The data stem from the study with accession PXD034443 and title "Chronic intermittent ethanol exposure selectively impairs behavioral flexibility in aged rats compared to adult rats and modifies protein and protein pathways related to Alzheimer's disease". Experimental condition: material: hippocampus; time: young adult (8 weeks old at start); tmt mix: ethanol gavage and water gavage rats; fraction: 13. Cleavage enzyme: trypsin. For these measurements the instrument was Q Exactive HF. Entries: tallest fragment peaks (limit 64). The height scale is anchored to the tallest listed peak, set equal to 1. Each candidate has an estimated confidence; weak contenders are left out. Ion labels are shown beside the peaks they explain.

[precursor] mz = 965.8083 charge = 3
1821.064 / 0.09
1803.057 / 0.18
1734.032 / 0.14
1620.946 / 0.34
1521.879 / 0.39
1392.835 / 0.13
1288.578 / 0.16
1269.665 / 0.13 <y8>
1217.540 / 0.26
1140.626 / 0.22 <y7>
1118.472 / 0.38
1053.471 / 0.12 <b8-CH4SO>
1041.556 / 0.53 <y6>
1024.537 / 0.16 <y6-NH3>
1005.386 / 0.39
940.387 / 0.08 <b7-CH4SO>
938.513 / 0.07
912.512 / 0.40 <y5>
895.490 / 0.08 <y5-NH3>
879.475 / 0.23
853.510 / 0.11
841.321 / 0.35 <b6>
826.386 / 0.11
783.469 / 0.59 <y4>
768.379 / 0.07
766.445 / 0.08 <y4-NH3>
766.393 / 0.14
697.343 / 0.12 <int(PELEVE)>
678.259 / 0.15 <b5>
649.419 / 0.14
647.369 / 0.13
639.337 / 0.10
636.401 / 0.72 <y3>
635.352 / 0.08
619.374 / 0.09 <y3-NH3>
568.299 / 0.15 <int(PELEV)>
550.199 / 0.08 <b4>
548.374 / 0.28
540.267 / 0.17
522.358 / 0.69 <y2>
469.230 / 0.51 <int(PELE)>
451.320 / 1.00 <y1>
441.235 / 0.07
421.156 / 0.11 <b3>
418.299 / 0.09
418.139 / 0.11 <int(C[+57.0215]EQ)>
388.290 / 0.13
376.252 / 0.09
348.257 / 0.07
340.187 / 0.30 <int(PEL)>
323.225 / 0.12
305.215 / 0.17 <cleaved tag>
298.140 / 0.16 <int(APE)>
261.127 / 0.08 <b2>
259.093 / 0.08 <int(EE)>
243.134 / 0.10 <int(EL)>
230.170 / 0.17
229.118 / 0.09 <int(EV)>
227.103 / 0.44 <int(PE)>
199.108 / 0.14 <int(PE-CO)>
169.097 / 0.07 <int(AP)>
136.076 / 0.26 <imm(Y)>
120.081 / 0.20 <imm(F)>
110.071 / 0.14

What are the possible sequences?
* M[+15.9949]LC[+57.0215]EQYYLVAPELEVEEFNAK[+304.2071] [99%]

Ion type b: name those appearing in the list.
b2, b3, b4, b5 and b6.

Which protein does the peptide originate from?
Protein-serine/threonine kinase (Pdk3, A6IPZ9), residues 206 to 226.